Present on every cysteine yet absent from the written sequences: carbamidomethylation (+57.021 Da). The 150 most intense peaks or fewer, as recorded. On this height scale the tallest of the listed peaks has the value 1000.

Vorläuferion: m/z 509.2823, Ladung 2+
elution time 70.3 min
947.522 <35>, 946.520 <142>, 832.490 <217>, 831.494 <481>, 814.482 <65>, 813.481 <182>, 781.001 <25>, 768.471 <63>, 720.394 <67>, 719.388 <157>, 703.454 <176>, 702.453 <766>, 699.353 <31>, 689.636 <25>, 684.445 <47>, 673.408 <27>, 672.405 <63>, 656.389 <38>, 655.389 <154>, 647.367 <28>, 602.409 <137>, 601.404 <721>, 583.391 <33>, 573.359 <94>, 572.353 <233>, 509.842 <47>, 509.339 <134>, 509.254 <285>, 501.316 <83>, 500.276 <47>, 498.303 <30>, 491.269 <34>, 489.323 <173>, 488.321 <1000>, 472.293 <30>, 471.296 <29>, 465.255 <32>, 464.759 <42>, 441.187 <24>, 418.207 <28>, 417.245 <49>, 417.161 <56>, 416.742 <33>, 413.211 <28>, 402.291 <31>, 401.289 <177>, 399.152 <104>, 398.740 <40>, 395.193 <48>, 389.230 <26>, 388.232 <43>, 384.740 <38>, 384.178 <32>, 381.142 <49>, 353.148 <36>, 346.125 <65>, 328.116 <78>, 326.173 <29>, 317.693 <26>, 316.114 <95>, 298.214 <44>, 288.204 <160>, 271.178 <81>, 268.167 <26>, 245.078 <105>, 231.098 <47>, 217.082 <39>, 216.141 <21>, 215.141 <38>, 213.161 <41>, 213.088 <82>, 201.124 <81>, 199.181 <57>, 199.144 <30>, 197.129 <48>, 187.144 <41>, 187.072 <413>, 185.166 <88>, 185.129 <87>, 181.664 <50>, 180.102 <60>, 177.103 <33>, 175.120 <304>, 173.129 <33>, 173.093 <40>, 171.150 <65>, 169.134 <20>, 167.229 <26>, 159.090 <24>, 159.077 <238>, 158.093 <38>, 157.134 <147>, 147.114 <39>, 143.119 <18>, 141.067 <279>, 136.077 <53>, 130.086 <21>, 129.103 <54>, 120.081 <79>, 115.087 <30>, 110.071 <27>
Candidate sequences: {"ADETLSLIR": "confident, 99%"}
PTMs: none
Molecular formula: C43H76N12O16
Precursor error: -0.2 ppm
Cleavages seen: 8 of 8
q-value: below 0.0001
Source protein: Possible conserved membrane protein (Rv0412c, P96258)
Organism: Mycobacterium tuberculosis
Neutral mass: 1016.550 Da
Order taken from the database: none
Peak annotations:
175.120,y1
288.204,y2
401.289,y3
488.321,y4
601.404,y5
702.453,y6
831.494,y7
946.520,y8
187.072,b2
316.114,b3
417.161,b4
158.093,y1-NH3
271.178,y2-NH3
471.296,y4-NH3
583.391,y5-H2O
684.445,y6-H2O
813.481,y7-H2O
464.759,y8-H2O²⁺
465.255,y8-NH3²⁺
399.152,b4-H2O
159.077,a2
500.276,precursor-H2O²⁺
173.129,int(LS-CO)
187.144,int(TL-CO)
197.129,int(TL-H2O)
201.124,int(LS)
213.088,int(ET-H2O)
215.141,int(TL)
217.082,int(DE-CO)
231.098,int(ET)
245.078,int(DE)
328.116,int(DET-H2O)
346.125,int(DET)
402.291,y3+i
489.323,y4+i
602.409,y5+i
703.454,y6+i
814.482,y7-H2O+i
832.490,y7+i
947.522,y8+i

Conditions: This sample is of Mycobacterium tuberculosis H37Rv origin. The protease used was trypsin. Data were collected on Orbitrap Eclipse.